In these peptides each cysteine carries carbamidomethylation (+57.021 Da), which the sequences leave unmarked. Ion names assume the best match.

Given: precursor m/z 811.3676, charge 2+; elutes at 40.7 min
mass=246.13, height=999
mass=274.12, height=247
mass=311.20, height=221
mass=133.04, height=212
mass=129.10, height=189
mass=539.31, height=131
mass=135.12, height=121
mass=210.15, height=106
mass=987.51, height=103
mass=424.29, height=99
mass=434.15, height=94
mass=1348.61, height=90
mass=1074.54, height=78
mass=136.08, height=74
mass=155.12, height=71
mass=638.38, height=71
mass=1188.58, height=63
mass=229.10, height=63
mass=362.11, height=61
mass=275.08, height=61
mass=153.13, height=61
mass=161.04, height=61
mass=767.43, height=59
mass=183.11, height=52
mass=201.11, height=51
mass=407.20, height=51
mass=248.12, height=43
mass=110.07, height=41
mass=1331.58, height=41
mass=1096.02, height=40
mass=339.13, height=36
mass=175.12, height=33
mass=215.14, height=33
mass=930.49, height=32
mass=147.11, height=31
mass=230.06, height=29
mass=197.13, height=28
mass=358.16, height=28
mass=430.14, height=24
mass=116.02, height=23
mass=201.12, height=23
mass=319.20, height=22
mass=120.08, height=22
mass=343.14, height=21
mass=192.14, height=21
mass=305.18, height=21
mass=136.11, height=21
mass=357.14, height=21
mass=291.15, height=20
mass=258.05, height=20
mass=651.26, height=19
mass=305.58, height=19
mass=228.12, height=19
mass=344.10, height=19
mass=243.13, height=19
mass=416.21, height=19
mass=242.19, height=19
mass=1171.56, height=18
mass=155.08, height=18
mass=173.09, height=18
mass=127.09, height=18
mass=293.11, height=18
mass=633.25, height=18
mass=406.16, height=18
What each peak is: 153.13 = y1; 210.15 = y2; 311.20 = y3; 424.29 = y4; 539.31 = y5; 638.38 = y6; 767.43 = y7; 930.49 = y8; 987.51 = y9; 1074.54 = y10; 1188.58 = y11; 1348.61 = y12; 274.12 = b2; 434.15 = b3; 135.12 = y1-H2O; 136.11 = y1-NH3; 192.14 = y2-H2O; 1171.56 = y11-NH3; 1331.58 = y12-NH3; 133.04 = a1; 246.13 = a2; 406.16 = a3; 197.13 = int IT-H2O; 215.14 = int IT; 275.08 = int CN; 293.11 = int YE; 344.10 = int CNS-H2O; 362.11 = int CNS; 136.08 = imm(Y)
Candidate peptides: {"CICNSGYEVDITGK(+6.02)": "99%"}
Modified residues: a heavy SILAC label on K14 | Chemical formula: C60[13C]6H106N18O25S2 | Precursor mass error: -0.8 ppm | Organism: Mus musculus

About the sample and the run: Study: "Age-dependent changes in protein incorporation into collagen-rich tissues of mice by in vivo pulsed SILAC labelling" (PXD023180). The sample was obtained from Mus musculus. Sample details: treatment: pulsed SILAC heavy lysine diet. Digested with trypsin. Precursor fragmentation: HCD.